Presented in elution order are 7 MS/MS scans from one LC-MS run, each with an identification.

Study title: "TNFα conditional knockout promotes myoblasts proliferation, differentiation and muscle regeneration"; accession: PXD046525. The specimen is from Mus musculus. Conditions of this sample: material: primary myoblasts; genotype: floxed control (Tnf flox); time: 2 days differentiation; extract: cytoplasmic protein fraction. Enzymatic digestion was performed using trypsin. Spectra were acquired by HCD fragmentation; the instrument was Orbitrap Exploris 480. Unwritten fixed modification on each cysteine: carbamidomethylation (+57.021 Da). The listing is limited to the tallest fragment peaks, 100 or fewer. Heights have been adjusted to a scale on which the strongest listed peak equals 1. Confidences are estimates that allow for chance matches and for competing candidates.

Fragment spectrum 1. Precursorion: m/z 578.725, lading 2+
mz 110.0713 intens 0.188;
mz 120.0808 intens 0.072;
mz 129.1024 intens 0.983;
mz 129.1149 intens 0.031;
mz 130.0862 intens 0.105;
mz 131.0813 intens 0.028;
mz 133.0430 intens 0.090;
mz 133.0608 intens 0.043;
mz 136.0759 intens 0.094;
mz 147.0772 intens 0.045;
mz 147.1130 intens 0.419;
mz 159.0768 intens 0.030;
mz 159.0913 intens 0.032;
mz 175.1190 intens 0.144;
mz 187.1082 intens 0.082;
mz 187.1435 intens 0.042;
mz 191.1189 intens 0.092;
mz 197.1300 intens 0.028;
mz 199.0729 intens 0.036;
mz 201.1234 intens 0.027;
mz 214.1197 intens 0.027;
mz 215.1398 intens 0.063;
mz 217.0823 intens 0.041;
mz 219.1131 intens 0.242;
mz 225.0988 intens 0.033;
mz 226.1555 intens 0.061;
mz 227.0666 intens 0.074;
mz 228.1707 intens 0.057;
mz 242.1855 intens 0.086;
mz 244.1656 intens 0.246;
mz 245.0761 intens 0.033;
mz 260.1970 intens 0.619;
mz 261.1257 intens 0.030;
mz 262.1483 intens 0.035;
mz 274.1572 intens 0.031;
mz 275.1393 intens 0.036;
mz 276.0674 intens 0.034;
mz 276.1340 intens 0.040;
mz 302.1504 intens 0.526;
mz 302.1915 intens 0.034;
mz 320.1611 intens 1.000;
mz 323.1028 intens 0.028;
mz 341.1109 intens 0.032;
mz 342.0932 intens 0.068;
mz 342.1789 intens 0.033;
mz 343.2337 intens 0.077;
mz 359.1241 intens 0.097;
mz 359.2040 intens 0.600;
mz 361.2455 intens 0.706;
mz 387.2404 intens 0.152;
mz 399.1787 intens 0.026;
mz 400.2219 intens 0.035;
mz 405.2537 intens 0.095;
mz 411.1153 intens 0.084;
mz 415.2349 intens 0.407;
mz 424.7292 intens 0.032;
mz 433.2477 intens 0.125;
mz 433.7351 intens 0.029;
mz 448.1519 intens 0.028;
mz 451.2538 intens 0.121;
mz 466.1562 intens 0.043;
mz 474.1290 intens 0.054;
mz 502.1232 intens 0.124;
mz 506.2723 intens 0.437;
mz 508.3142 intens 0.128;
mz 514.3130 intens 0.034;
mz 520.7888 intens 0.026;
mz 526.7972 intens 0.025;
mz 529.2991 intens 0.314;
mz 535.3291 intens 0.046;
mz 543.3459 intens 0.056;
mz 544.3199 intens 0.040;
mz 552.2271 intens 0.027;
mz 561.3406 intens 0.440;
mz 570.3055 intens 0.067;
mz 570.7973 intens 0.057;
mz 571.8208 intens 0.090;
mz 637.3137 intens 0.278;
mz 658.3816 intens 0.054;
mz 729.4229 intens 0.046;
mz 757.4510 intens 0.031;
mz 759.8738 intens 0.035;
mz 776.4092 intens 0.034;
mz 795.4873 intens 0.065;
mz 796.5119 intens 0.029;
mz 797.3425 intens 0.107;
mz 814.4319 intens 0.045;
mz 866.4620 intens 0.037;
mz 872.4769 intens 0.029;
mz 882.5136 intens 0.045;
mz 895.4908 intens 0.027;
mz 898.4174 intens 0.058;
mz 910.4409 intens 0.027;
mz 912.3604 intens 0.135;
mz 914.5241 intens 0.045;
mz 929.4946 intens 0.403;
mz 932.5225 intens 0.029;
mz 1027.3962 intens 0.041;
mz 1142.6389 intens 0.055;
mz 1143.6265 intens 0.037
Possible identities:
  EDDCMFPSR: near certain, 99%
Molecular formula: C46H69N13O18S2; Species: Mus musculus
Fragment assignments: 175.1190 (y1 +R); 262.1483 (y2 +S); 359.2040 (y3 +P); 506.2723 (y4 +F); 637.3137 (y5 +M); 797.3425 (y6 +C); 399.1787 (y6++); 1027.3962 (y8 +DD); 245.0761 (b2 +ED); 342.1789 (y3-NH3); 227.0666 (b2-H2O); 342.0932 (b3-H2O); 502.1232 (b4-H2O); 217.0823 (a2); 120.0808 (imm F); 129.1149 (imm R); 133.0430 (imm C(cam))

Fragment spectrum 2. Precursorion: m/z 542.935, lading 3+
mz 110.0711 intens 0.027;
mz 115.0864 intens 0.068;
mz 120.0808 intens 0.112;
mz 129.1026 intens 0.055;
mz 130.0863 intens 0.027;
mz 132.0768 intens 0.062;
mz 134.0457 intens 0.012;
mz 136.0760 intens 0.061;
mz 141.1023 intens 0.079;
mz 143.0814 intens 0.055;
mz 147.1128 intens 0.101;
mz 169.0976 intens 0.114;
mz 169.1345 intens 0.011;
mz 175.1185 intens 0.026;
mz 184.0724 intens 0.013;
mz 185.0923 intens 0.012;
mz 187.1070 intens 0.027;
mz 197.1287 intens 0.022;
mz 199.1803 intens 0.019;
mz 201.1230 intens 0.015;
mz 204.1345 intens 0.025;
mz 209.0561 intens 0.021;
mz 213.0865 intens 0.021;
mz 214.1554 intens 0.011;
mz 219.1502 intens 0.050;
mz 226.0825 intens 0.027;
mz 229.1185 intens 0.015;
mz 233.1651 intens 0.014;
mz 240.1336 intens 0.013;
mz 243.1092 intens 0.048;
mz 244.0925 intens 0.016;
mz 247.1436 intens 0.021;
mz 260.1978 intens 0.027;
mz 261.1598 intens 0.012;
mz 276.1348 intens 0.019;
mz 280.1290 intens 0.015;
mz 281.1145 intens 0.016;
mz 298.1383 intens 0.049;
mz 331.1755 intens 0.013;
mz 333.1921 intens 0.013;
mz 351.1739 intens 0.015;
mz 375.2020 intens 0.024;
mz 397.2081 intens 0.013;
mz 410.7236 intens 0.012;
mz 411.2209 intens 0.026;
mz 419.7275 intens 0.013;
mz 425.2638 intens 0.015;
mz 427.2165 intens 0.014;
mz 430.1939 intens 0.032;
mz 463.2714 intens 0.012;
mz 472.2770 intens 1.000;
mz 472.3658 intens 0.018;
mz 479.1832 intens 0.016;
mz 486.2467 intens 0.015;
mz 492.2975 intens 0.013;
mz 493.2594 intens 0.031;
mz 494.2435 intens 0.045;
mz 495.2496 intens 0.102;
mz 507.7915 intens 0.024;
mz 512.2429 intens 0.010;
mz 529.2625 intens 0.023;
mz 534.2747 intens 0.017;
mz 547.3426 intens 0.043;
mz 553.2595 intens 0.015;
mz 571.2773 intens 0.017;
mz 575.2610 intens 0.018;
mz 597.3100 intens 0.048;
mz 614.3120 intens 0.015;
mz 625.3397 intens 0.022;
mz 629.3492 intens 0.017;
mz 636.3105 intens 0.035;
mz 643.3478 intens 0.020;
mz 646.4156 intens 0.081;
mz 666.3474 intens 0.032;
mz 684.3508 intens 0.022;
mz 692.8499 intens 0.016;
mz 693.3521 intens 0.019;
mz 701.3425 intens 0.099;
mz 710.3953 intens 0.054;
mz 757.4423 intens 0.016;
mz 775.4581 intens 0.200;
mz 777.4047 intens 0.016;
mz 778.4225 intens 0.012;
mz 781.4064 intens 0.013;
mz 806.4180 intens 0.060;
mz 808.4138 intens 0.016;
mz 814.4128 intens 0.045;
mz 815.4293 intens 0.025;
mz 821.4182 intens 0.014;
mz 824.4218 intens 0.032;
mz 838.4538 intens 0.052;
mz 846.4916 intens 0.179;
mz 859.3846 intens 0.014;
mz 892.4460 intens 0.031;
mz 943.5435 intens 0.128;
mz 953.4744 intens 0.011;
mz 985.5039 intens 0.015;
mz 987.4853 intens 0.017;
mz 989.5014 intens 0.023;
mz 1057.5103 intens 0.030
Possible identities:
  NQIDVNEISCHLGK: very likely, 90%
Molecular formula: C67H111N21O24S; Species: Mus musculus
Fragment assignments: 147.1128 (y1 +K); 204.1345 (y2 +G); 614.3120 (y5 +CHL); 701.3425 (y6 +S); 351.1739 (y6++); 1057.5103 (y9 +NEI); 529.2625 (y9++); 636.3105 (y11++ +DV); 692.8499 (y12++ +I); 243.1092 (b2 +NQ); 129.1026 (y1-H2O); 130.0863 (y1-NH3); 187.1070 (y2-NH3); 226.0825 (b2-NH3); 553.2595 (b5-NH3); 110.0711 (imm H); 693.3521 (y12++ M+1)

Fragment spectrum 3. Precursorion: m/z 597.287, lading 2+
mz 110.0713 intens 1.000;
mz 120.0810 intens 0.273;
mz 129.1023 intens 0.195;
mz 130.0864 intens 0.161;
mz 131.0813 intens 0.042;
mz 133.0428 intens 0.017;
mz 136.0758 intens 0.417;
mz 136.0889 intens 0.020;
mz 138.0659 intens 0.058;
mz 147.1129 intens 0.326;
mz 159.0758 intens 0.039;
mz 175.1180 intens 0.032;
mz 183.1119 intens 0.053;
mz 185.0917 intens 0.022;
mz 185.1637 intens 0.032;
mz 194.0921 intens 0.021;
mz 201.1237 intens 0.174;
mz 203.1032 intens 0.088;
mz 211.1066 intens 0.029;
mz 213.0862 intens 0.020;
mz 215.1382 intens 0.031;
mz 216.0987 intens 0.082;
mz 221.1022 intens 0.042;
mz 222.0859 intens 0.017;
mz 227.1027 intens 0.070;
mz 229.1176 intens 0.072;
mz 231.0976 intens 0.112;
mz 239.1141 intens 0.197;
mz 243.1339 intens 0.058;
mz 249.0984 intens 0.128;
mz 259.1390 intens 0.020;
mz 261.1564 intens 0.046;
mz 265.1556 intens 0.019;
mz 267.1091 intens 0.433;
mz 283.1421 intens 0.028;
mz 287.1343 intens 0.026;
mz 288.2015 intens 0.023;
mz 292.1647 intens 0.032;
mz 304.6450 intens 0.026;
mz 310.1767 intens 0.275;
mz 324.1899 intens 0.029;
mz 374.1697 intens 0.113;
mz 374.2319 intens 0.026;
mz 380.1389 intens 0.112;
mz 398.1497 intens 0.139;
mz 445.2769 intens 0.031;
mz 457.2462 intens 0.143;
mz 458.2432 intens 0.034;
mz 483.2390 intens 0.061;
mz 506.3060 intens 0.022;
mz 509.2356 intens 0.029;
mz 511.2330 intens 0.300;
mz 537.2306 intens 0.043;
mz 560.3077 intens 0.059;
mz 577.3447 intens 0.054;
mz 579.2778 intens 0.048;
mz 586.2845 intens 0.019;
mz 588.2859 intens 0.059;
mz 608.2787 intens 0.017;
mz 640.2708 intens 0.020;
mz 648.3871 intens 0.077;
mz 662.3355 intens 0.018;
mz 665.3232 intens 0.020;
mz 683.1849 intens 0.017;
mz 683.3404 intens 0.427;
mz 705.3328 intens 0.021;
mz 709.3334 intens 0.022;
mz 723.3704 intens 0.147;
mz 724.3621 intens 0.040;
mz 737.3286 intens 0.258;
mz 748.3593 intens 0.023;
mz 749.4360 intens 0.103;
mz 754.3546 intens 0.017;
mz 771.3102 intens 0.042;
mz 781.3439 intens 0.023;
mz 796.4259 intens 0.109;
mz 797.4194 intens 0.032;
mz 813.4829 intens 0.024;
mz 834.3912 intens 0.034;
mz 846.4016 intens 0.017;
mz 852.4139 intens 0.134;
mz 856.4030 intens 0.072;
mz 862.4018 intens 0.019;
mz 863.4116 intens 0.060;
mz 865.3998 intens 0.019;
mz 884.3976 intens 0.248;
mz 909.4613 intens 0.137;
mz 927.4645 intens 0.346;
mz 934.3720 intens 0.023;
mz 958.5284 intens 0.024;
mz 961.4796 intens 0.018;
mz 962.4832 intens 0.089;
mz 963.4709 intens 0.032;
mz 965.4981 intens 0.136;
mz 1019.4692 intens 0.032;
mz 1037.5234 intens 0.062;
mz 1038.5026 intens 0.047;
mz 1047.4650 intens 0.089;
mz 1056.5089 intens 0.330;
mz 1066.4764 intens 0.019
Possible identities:
  HEMLPEFYK: near certain, 99%
Molecular formula: C56H80N12O15S; Species: Mus musculus
Fragment assignments: 147.1129 (y1 +K); 310.1767 (y2 +Y); 457.2462 (y3 +F); 586.2845 (y4 +E); 683.3404 (y5 +P); 796.4259 (y6 +L); 927.4645 (y7 +M); 1056.5089 (y8 +E); 267.1091 (b2 +HE); 398.1497 (b3 +M); 511.2330 (b4 +L); 304.6450 (b5++ +P); 737.3286 (b6 +E); 884.3976 (b7 +F); 1047.4650 (b8 +Y); 129.1023 (y1-H2O); 130.0864 (y1-NH3); 292.1647 (y2-H2O); 665.3232 (y5-H2O); 909.4613 (y7-H2O); 1038.5026 (y8-H2O); 249.0984 (b2-H2O); 380.1389 (b3-H2O); 239.1141 (a2); 483.2390 (a4); 709.3334 (a6); 856.4030 (a7); 1019.4692 (a8); 588.2859 (p-H2O++); 227.1027 (int PE); 374.1697 (int PEF); 537.2306 (int PEFY); 110.0713 (imm H); 120.0810 (imm F); 136.0758 (imm Y)

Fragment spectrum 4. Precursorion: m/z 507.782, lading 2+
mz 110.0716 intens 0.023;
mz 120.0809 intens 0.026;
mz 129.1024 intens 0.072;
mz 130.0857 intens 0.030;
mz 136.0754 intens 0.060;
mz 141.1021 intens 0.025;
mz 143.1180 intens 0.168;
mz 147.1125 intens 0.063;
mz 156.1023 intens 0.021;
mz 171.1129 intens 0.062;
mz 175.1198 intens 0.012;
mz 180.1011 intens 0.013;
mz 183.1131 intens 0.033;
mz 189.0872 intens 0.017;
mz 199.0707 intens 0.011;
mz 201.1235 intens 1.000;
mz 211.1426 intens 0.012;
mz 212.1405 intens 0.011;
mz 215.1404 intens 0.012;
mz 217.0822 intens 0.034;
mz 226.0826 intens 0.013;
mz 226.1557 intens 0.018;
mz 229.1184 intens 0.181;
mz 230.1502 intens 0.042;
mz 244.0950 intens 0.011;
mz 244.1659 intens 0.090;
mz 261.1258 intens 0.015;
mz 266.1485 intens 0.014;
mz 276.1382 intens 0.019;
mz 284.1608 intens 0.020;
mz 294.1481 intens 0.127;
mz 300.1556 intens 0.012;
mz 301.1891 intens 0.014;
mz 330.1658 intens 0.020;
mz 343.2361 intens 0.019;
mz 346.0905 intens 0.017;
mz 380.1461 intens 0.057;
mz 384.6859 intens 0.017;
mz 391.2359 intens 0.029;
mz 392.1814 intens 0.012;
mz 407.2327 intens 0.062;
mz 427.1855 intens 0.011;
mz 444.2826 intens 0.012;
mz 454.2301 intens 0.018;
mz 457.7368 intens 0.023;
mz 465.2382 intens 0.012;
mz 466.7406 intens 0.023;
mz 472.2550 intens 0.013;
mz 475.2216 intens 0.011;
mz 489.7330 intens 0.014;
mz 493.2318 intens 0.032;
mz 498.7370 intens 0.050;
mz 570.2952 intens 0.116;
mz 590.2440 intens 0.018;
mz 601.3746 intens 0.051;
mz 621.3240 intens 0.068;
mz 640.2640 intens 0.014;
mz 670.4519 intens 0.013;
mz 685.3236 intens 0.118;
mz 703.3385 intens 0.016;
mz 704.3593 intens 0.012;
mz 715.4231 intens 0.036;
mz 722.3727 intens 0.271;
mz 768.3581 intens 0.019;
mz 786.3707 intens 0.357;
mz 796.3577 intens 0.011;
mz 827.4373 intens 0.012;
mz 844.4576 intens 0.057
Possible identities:
  GLENPLFPK: very likely, 90%
Molecular formula: C48H75N11O13
Fragment assignments: 147.1125 (y1 +K); 244.1659 (y2 +P); 391.2359 (y3 +F); 601.3746 (y5 +PL); 301.1891 (y5++); 844.4576 (y7 +EN); 171.1129 (b2 +GL); 300.1556 (b3 +E); 129.1024 (y1-H2O); 130.0857 (y1-NH3); 226.1557 (y2-H2O); 827.4373 (y7-NH3); 143.1180 (a2); 120.0809 (imm F)

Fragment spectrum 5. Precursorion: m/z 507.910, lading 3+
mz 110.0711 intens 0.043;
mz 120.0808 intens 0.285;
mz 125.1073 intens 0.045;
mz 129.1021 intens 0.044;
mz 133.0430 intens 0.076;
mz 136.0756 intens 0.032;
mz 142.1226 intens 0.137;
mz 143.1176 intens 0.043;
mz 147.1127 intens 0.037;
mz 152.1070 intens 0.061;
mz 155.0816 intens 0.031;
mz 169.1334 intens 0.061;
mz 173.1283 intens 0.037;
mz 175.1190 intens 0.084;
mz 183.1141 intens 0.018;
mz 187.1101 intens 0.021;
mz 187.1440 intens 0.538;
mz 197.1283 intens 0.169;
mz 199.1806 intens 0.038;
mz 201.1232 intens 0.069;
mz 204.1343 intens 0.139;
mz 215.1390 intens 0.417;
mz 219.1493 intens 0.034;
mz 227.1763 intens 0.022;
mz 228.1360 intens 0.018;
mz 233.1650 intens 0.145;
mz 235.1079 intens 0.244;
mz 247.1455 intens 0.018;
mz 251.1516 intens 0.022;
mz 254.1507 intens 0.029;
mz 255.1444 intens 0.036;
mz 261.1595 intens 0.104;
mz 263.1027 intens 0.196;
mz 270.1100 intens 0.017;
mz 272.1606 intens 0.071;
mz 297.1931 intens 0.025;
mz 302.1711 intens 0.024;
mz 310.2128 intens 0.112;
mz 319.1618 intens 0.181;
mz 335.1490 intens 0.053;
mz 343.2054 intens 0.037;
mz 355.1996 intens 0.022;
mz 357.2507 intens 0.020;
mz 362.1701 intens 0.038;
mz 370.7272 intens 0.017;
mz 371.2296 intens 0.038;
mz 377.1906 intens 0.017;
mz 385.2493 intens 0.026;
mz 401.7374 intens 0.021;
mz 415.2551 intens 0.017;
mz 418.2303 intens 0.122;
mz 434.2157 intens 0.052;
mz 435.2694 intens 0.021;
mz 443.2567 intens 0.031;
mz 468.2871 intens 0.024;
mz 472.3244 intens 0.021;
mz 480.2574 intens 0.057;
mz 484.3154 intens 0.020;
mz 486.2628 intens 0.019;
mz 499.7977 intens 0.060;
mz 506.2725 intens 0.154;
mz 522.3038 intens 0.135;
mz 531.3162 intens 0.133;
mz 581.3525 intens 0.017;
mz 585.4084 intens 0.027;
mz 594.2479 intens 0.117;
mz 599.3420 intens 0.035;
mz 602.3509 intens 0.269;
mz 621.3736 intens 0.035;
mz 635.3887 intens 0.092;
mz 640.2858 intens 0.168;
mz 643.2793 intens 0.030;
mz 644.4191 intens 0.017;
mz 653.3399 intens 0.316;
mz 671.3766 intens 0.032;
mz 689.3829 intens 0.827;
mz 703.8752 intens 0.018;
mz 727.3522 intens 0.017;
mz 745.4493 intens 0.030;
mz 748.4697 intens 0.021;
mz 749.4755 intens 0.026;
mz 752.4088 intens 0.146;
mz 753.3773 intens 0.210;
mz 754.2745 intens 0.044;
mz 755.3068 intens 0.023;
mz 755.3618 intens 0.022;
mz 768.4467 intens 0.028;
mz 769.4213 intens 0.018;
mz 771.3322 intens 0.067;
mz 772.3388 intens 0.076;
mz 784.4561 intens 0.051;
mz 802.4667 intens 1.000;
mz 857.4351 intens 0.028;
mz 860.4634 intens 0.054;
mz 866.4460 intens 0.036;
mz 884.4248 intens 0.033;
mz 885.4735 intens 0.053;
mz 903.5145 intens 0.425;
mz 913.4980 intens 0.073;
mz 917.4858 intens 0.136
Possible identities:
  GILHSLFCCVCR: very likely, 90%
Molecular formula: C64H104N20O17S3; Species: Mus musculus
Fragment assignments: 175.1190 (y1 +R); 335.1490 (y2 +C); 434.2157 (y3 +V); 594.2479 (y4 +C); 754.2745 (y5 +C); 621.3736 (b6); 768.4467 (b7 +F); 143.1176 (a2); 110.0711 (imm H); 120.0808 (imm F); 133.0430 (imm C(cam))
Apparently also in the isolation window: LTLSALVDGK [z=2] - 147.1127 (y1); 204.1343 (y2); 215.1390 (b2); 319.1618 (y3); 415.2551 (b4); 418.2303 (y4); 531.3162 (y5); 602.3509 (y6); 689.3829 (y7); 802.4667 (y8); 903.5145 (y9)

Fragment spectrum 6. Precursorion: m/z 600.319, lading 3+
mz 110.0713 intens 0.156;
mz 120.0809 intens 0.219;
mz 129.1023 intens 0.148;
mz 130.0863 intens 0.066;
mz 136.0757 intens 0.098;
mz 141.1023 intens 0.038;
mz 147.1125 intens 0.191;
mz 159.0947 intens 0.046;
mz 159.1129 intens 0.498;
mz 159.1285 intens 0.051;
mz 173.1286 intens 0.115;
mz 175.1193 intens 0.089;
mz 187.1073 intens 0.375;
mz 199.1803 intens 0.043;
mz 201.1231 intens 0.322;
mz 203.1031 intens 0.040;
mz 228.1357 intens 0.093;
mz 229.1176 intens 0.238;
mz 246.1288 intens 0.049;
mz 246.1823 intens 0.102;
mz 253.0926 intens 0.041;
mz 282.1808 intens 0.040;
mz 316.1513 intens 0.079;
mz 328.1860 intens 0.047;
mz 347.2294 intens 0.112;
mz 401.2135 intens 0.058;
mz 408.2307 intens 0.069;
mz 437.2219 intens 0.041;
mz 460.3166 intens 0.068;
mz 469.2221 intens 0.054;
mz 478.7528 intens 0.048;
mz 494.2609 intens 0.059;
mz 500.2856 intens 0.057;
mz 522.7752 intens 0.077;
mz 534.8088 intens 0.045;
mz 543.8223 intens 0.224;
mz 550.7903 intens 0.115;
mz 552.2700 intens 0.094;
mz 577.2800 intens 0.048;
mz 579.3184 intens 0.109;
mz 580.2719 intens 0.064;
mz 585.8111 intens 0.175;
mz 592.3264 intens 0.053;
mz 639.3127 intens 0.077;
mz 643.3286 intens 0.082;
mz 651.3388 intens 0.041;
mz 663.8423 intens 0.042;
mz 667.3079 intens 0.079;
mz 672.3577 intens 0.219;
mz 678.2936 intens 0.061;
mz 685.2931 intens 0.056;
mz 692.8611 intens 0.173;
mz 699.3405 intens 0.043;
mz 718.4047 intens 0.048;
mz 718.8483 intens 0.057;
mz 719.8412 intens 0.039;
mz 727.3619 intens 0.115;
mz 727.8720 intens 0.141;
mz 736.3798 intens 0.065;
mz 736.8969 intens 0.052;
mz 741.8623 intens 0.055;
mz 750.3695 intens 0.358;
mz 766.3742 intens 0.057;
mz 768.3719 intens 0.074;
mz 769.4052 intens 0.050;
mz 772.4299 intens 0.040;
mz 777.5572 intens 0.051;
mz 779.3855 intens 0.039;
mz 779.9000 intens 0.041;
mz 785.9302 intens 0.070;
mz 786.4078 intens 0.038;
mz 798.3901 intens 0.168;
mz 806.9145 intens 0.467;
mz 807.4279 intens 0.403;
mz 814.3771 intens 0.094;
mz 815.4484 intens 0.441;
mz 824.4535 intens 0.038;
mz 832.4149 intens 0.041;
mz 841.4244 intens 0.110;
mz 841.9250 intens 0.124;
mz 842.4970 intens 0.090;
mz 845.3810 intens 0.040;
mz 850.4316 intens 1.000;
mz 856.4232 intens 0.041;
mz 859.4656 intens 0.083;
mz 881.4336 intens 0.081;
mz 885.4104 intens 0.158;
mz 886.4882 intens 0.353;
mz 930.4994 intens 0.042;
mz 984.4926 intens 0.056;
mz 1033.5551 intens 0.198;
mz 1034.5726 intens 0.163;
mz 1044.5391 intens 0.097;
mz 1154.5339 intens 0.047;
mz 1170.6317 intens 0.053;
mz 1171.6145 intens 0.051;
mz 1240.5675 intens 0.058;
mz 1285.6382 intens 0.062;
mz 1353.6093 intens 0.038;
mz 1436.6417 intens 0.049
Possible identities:
  DIVQWLNASSGVKPER: near certain, 98%
Molecular formula: C79H127N23O25; Species: Mus musculus
Fragment assignments: 175.1193 (y1 +R); 401.2135 (y3 +PE); 772.4299 (y7); 859.4656 (y8 +S); 930.4994 (y9 +A); 1044.5391 (y10 +N); 522.7752 (y10++); 579.3184 (y11++ +L); 672.3577 (y12++ +W); 736.3798 (y13++ +Q); 785.9302 (y14++ +V); 229.1176 (b2 +DI); 328.1860 (b3 +V); 663.8423 (y12-NH3++); 727.8720 (y13-NH3++); 1154.5339 (b11-NH3); 201.1231 (a2)
Apparently also in the isolation window: VSLDVNHFAPEELTVK [z=3] - 147.1125 (y1); 187.1073 (b2); 246.1823 (y2); 347.2294 (y3); 815.4484 (y7); 886.4882 (y8); 1033.5551 (y9)

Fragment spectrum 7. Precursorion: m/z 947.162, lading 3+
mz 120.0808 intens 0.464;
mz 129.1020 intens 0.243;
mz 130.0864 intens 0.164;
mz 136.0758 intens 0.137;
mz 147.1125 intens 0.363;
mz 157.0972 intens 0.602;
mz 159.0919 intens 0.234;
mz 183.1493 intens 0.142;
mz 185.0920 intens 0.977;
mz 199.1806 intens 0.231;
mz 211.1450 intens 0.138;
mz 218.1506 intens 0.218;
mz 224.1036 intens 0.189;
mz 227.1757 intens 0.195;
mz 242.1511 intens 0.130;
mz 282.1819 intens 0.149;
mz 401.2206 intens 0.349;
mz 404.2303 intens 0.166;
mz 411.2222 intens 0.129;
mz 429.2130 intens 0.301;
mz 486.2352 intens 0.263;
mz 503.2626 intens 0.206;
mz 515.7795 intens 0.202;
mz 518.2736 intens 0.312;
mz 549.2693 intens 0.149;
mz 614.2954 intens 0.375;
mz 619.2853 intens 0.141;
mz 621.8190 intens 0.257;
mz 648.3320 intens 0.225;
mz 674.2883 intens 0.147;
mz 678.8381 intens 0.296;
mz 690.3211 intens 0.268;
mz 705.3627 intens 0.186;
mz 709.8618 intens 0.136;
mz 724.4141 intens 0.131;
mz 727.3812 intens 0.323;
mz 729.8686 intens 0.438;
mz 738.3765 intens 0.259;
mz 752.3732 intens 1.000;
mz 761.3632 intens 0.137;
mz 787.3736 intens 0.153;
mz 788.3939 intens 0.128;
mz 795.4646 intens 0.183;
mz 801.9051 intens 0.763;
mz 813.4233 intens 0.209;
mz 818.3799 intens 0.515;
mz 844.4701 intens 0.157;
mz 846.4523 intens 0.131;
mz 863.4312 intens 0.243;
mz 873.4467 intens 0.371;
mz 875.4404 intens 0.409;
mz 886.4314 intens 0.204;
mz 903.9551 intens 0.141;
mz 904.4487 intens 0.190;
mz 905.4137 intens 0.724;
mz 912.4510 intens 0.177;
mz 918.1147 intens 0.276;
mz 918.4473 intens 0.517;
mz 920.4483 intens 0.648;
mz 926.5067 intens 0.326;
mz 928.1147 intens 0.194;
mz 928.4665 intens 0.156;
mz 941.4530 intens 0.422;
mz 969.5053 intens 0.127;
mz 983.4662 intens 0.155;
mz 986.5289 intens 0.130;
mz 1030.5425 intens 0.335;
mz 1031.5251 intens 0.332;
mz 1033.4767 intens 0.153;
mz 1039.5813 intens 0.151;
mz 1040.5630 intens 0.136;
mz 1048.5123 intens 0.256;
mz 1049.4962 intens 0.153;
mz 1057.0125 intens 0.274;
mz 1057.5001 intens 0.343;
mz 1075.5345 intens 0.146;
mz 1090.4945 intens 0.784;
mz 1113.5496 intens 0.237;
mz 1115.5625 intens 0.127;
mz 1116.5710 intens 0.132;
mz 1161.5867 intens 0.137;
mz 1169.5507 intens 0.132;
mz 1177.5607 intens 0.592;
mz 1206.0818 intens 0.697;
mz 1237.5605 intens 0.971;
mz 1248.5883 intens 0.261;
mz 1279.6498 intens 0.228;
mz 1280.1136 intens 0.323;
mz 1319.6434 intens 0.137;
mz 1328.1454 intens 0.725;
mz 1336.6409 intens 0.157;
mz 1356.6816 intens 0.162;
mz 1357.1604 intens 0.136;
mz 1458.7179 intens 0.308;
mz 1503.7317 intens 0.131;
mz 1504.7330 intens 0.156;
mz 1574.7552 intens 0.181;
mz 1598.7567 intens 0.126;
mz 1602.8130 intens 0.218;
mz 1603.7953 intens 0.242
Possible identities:
  LISPELAAMIQVDPLAEQGGTGVCELK: near certain, 99%
Molecular formula: C123H207N31O41S2; Species: Mus musculus
Fragment assignments: 147.1125 (y1 +K); 549.2693 (y4 +CEL); 648.3320 (y5 +V); 705.3627 (y6 +G); 863.4312 (y8 +GT); 920.4483 (y9 +G); 1048.5123 (y10 +Q); 1177.5607 (y11 +E); 1248.5883 (y12 +A); 1458.7179 (y14 +PL); 729.8686 (y14++); 787.3736 (y15++ +D); 227.1757 (b2 +LI); 724.4141 (b7); 795.4646 (b8 +A); 926.5067 (b9 +M); 1039.5813 (b10 +I); 129.1020 (y1-H2O); 130.0864 (y1-NH3); 788.3939 (y7-H2O); 1206.0818 (y23-H2O++); 199.1806 (a2); 282.1819 (int PLA); 411.2222 (int PELA)